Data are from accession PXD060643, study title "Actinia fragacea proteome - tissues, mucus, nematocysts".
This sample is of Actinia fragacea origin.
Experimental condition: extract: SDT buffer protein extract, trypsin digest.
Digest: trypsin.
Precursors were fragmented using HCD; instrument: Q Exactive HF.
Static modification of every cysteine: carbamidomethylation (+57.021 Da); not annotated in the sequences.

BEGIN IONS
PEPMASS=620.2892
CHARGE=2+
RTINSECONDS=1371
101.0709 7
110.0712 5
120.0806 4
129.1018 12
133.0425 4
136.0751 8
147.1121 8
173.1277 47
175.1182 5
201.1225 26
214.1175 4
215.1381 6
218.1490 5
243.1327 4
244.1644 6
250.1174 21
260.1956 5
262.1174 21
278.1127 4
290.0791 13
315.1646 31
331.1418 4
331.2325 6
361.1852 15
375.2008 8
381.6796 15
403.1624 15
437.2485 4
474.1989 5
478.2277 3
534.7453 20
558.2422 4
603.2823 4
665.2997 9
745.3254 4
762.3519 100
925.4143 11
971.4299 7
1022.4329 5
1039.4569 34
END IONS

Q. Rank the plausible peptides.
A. TVNYPGSQMSR
Conf.: very high

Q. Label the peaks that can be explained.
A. 762.3519 -> y7; 173.1277 -> a2; 1039.4569 -> y9; 315.1646 -> b3; 201.1225 -> b2; 250.1174 -> int NY-CO; 381.6796 -> y7²⁺; 925.4143 -> y8; 665.2997 -> y6; 136.0751 -> imm Y; 101.0709 -> imm Q; 1022.4329 -> y9-NH3; 175.1182 -> y1; 278.1127 -> int NY; 745.3254 -> y7-NH3; 214.1175 -> int VN; 478.2277 -> b4